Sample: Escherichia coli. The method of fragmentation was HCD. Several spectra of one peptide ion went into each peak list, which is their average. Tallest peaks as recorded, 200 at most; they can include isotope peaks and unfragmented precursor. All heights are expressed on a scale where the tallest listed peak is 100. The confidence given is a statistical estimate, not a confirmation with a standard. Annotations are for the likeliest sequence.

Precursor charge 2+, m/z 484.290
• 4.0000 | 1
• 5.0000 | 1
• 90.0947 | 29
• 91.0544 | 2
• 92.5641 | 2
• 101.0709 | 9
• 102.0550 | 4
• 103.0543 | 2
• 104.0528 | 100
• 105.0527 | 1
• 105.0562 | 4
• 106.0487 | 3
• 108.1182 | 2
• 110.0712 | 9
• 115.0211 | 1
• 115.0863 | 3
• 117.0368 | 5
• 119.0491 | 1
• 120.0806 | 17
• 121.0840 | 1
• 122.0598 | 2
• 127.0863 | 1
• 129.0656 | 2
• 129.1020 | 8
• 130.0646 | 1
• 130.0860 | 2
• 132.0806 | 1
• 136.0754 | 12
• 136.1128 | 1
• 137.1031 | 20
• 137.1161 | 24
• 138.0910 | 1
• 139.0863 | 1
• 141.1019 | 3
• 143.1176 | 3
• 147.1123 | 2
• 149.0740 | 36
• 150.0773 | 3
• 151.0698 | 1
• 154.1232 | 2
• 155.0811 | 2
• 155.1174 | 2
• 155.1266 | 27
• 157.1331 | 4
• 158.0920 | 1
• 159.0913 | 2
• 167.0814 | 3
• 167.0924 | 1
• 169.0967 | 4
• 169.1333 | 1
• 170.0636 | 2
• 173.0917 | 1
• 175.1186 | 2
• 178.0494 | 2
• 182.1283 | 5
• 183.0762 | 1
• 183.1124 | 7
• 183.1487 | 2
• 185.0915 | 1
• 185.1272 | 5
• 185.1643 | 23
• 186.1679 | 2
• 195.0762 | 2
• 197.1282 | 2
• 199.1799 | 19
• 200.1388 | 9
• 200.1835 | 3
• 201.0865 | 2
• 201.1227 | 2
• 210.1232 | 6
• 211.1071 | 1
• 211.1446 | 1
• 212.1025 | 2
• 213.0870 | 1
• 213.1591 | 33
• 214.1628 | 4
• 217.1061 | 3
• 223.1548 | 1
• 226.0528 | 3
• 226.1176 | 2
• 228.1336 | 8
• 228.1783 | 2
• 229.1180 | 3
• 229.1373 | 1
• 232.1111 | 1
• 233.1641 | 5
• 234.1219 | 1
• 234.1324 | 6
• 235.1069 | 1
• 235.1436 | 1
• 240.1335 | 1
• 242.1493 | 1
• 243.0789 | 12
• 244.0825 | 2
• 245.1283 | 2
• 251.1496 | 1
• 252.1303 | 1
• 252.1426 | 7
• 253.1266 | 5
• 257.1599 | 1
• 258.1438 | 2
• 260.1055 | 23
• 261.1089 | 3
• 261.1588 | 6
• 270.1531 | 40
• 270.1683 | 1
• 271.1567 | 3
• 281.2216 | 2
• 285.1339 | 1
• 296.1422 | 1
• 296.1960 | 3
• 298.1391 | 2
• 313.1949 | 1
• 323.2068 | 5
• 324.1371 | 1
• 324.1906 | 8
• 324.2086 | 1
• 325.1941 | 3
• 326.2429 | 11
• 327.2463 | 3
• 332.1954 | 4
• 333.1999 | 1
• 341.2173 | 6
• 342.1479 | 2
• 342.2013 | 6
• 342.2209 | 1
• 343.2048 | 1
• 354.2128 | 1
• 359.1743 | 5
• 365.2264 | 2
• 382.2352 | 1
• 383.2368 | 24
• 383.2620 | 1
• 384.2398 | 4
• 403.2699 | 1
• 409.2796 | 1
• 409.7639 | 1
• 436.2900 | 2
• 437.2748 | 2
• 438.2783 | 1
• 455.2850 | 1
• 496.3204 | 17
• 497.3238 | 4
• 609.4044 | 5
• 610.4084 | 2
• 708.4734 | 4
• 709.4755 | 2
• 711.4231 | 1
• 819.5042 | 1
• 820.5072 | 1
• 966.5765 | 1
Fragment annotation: 155.1266 is y1+; 270.1531 is y2+; 383.2368 is y3+; 496.3204 is y4+; 609.4044 is y5+; 708.4734 is y6+; 260.1055 is b2+; 359.1743 is b3+; 137.1161 is y1-H2O+; 252.1426 is y2-H2O+; 253.1266 is y2-NH3+; 365.2264 is y3-H2O+; 819.5042 is y7-NH3+; 409.7639 is y7-H2O++; 243.0789 is b2-NH3+; 342.1479 is b3-NH3+; 232.1111 is a2+; 326.2429 is int. VIL; 341.2173 is int. QVI; 342.2013 is int. LLD; 455.2850 is int. ILLD; 101.0709 is Q immonium; 104.0528 is M immonium; 105.0562 is M immonium isotope; 244.0825 is b2-NH3+ isotope; 261.1089 is b2+ isotope; 271.1567 is y2+ isotope; 327.2463 is int. VIL isotope; 342.2209 is int. QVI isotope; 343.2048 is int. LLD isotope; 384.2398 is y3+ isotope; 497.3238 is y4+ isotope; 610.4084 is y5+ isotope; 709.4755 is y6+ isotope; 820.5072 is y7-NH3+ isotope
Candidate peptides:
* MQVILLDK(+8), probability 99%
Protein match: Large ribosomal subunit protein bL9 (rplI, P0A7R1); Protein's organism: Escherichia coli; Stretches of unproven order: M1-Q2